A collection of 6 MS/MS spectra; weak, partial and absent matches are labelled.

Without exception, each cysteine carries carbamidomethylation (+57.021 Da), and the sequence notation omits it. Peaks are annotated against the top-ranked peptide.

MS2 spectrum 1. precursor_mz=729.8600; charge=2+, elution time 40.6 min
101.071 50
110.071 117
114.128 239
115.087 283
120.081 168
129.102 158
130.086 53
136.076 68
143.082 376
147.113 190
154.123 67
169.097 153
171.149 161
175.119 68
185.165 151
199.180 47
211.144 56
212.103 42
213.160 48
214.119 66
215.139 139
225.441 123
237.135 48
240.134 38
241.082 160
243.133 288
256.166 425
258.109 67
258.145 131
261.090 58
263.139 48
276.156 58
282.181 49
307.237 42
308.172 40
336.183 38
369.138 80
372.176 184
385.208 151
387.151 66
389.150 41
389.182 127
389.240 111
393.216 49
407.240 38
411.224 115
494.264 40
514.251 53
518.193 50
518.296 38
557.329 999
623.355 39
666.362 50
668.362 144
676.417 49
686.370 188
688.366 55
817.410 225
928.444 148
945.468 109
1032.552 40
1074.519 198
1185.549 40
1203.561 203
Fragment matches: [(147.113, "y1"), (276.156, "y2"), (389.240, "y3"), (557.329, "y5"), (686.370, "y6"), (817.410, "y7"), (945.468, "y8"), (1074.519, "y9"), (1203.561, "y10"), (143.082, "b1"), (256.166, "b2"), (385.208, "b3"), (514.251, "b4"), (129.102, "y1-H2O"), (130.086, "y1-NH3"), (258.145, "y2-H2O"), (668.362, "y6-H2O"), (928.444, "y8-NH3"), (1185.549, "y10-H2O"), (115.087, "a1"), (169.097, "int. PA"), (215.139, "int. IE-CO"), (243.133, "int. IE"), (258.109, "int. EQ"), (261.090, "int. ME"), (282.181, "int. PAL"), (369.138, "int. EEQ-H2O"), (372.176, "int. IEE"), (387.151, "int. EEQ"), (389.150, "int. EQM"), (411.224, "int. EPAL"), (518.193, "int. EEQM"), (101.071, "Imm-Q")]
Call: [+43.0058]-VIEEQMEPALEK (85%); alternatively other (15%)
Protein match: Leucine-rich PPR motif-containing protein, mitochondrial (Lrpprc, Q6PB66)
Observed mass: 1457.705 Da

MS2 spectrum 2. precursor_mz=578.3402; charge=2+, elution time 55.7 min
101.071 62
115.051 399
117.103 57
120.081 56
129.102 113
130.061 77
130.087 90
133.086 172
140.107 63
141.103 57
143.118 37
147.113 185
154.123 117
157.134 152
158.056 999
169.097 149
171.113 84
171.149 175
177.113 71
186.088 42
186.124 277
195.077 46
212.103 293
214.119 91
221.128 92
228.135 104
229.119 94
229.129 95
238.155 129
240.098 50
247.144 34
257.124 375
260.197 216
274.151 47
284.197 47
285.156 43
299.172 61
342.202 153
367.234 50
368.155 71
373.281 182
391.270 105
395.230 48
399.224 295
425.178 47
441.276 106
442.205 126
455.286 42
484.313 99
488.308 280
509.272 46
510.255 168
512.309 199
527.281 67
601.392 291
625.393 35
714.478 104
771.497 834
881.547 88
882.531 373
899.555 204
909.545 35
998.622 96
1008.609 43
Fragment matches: [(147.113, "y1"), (260.197, "y2"), (373.281, "y3"), (488.308, "y4"), (601.392, "y5"), (714.478, "y6"), (771.497, "y7"), (899.555, "y8"), (998.622, "y9"), (158.056, "b1"), (257.124, "b2"), (442.205, "b4"), (129.102, "y1-H2O"), (130.087, "y1-NH3"), (881.547, "y8-H2O"), (882.531, "y8-NH3"), (441.276, "y8-H2O++"), (240.098, "b2-NH3"), (368.155, "b3-NH3"), (425.178, "b4-NH3"), (130.061, "a1"), (229.129, "a2"), (143.118, "int. GI-CO"), (171.113, "int. GI"), (186.088, "int. QG"), (228.135, "int. VQ"), (229.119, "int. ID"), (284.197, "int. GII"), (285.156, "int. VQG"), (299.172, "int. QGI"), (342.202, "int. IID"), (399.224, "int. GIID"), (455.286, "int. IIDI"), (101.071, "Imm-Q")]
Call: [+43.0058]-NVQGIIDILK (80%); alternatively other (20%)
Observed mass: 1154.666 Da

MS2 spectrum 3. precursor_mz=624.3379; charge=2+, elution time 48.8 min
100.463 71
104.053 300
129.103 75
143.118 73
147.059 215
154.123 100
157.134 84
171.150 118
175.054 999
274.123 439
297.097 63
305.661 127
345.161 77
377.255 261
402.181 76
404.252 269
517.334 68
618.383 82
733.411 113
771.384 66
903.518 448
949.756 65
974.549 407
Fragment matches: [(404.252, "y4"), (517.334, "y5"), (618.383, "y6"), (733.411, "y7"), (903.518, "y9"), (974.549, "y10"), (175.054, "b1"), (274.123, "b2"), (345.161, "b3"), (402.181, "b4"), (129.103, "y1-H2O"), (147.059, "a1"), (104.053, "Imm-M")]
Call: [+43.0058]-MVAGLDTIGLSK (90%)
Protein match: Leucine-rich PPR motif-containing protein, mitochondrial (Lrpprc, Q6PB66)
Observed mass: 1246.661 Da

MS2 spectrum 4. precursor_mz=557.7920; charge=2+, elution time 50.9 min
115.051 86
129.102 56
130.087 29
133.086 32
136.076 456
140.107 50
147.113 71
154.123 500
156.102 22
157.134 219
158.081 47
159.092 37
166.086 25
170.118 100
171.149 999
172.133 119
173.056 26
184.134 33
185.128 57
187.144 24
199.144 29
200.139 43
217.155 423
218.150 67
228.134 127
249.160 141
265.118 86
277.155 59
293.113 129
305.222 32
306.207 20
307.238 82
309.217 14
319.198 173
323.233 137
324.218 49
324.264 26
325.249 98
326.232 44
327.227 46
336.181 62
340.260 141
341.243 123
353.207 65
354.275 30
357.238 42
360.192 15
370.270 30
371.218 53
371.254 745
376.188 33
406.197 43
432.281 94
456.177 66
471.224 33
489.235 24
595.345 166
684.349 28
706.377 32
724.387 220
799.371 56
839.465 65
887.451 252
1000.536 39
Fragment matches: [(147.113, "y1"), (218.150, "y2"), (319.198, "y3"), (432.281, "y4"), (595.345, "y5"), (724.387, "y6"), (887.451, "y7"), (1000.536, "y8"), (115.051, "b1"), (228.134, "b2"), (129.102, "y1-H2O"), (130.087, "y1-NH3"), (706.377, "y6-H2O"), (200.139, "a2"), (406.197, "int. LYE"), (456.177, "int. YEY"), (136.076, "Imm-Y")]
Call: [+43.0058]-ALYEYLTAK (90%)
Protein match: Leucine-rich PPR motif-containing protein, mitochondrial (Lrpprc, Q6PB66)
Observed mass: 1113.569 Da

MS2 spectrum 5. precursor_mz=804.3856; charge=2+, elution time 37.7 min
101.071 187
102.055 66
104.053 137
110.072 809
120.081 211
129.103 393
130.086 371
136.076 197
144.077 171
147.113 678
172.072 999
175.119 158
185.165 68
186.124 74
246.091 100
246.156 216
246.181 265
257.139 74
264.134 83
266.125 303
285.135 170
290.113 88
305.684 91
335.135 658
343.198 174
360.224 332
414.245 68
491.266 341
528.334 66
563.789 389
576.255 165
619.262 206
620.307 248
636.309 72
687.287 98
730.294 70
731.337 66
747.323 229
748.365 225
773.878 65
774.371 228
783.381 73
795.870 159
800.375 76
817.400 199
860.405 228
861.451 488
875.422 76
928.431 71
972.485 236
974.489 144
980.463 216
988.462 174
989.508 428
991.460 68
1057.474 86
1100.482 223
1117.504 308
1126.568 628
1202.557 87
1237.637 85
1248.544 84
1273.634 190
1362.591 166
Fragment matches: [(147.113, "y1"), (246.181, "y2"), (360.224, "y3"), (491.266, "y4"), (620.307, "y5"), (748.365, "y6"), (861.451, "y7"), (989.508, "y8"), (1126.568, "y9"), (563.789, "y9++"), (1273.634, "y10"), (172.072, "b1"), (335.135, "b2"), (619.262, "b4"), (747.323, "b5"), (860.405, "b6"), (988.462, "b7"), (1117.504, "b8"), (1248.544, "b9"), (1362.591, "b10"), (731.337, "b11++"), (129.103, "y1-H2O"), (130.086, "y1-NH3"), (343.198, "y3-NH3"), (972.485, "y8-NH3"), (730.294, "b5-NH3"), (1100.482, "b8-NH3"), (144.077, "a1"), (795.870, "parent-NH3++"), (246.091, "int. MN"), (257.139, "int. FH-CO"), (266.125, "int. HQ"), (285.135, "int. FH"), (576.255, "int. YFHQ"), (101.071, "Imm-Q"), (102.055, "Imm-E"), (104.053, "Imm-M"), (110.072, "Imm-H"), (120.081, "Imm-F"), (136.076, "Imm-Y")]
Call: [+43.0058]-QYFHQLQEMNVK (90%)
Protein match: Leucine-rich PPR motif-containing protein, mitochondrial (Lrpprc, Q6PB66)
Observed mass: 1606.757 Da

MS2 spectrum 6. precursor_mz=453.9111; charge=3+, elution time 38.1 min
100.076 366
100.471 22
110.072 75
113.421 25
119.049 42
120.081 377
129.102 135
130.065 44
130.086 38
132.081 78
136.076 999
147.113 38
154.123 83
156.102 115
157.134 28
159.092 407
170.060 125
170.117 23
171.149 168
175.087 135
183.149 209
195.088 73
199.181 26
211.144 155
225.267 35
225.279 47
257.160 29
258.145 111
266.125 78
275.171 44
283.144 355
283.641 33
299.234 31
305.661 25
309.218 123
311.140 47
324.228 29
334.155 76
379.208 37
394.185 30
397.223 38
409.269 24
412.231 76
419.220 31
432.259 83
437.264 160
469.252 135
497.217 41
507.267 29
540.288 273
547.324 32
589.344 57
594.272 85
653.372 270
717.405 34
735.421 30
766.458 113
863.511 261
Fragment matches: [(147.113, "y1"), (275.171, "y2"), (412.231, "y3"), (469.252, "y4"), (540.288, "y5"), (653.372, "y6"), (766.458, "y7"), (863.511, "y8"), (432.259, "y8++"), (311.140, "b2"), (497.217, "b3"), (594.272, "b4"), (129.102, "y1-H2O"), (130.086, "y1-NH3"), (257.160, "y2-H2O"), (258.145, "y2-NH3"), (283.144, "a2"), (183.149, "int. PL-CO"), (195.088, "int. GH"), (211.144, "int. PL"), (266.125, "int. HQ"), (324.228, "int. PLL"), (334.155, "int. FW"), (379.208, "int. LAGH"), (394.185, "int. AGHQ"), (397.223, "int. WPL"), (589.344, "int. PLLAGH"), (110.072, "Imm-H"), (120.081, "Imm-F"), (136.076, "Imm-Y"), (159.092, "Imm-W")]
Call: YFWPLLAGHQK (99%)
Protein match: Leucine-rich PPR motif-containing protein, mitochondrial (Lrpprc, Q6PB66)
Observed mass: 1358.711 Da

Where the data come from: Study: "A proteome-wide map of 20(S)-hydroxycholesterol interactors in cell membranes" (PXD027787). Source species: Mus musculus. Experimental condition: strain: NIH3T3; material: cell lysate; extract: biotinylated 20(S)-hydroxycholesterol probe pulldown. The protein sample was treated with trypsin for digestion. Precursors were fragmented using HCD.